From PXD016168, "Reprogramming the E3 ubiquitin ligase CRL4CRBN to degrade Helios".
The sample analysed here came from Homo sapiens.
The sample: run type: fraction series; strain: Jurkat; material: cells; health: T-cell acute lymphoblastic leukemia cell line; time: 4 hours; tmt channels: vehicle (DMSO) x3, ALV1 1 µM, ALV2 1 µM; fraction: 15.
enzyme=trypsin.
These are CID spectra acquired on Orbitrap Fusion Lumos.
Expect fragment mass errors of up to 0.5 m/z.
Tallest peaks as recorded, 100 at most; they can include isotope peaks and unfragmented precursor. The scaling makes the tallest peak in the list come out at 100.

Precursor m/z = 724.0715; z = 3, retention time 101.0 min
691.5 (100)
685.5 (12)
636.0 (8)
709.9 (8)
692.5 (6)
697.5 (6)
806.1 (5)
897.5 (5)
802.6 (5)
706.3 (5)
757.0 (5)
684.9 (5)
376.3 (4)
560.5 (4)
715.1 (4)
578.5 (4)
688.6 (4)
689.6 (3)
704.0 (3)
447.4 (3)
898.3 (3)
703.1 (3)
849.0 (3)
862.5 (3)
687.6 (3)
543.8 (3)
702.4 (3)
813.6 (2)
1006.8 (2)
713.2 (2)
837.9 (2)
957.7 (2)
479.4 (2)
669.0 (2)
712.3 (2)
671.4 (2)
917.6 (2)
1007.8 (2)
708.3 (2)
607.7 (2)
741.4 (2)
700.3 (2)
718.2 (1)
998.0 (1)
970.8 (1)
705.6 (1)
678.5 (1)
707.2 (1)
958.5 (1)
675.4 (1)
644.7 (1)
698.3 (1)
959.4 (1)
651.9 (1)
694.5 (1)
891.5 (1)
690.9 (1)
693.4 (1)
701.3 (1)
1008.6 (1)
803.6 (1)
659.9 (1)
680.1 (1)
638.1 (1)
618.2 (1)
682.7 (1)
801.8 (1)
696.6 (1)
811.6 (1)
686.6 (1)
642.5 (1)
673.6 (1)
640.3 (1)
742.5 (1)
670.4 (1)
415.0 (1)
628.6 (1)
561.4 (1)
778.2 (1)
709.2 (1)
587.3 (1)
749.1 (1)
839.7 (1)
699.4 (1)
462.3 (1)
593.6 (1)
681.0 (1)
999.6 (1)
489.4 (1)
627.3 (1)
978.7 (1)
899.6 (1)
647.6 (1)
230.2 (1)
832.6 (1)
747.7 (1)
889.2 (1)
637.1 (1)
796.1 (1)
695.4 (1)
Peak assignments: 376.3: y1+, 447.4: y2+, 560.5: y3+, 802.6: y5+, 957.7: b4+, 684.9: b7++, 806.1: b9++, 862.5: b10++, 578.5: b6-H3PO4++, 636.0: b7-H3PO4++, 757.0: b9-H3PO4++, 813.6: b10-H3PO4++, 849.0: b11-H3PO4++, 691.5: prec-H3PO4+++, 561.4: y3+ iso1, 803.6: y5+ iso1, 958.5: b4+ iso1
Sequences that fit:
  (+229.16)-K(+229.16)LQEES(+79.97)DLELAK(+229.16): 98%
Modified residues: a TMT 6/10/11-plex tag on the N-terminus, a TMT 6/10/11-plex tag on K1, phosphorylation on S6 and a TMT 6/10/11-plex tag on K12; Chemical formula: C84[13C]12H164N18[15N]3O32P; Mass error: +1.1 ppm; Bonds covered: 5 of 11; Protein: Eukaryotic translation initiation factor 3 subunit J (EIF3J, O75822); Organism: Homo sapiens; Residues the ladder does not order: K1-E4, E5-D7, L8-E9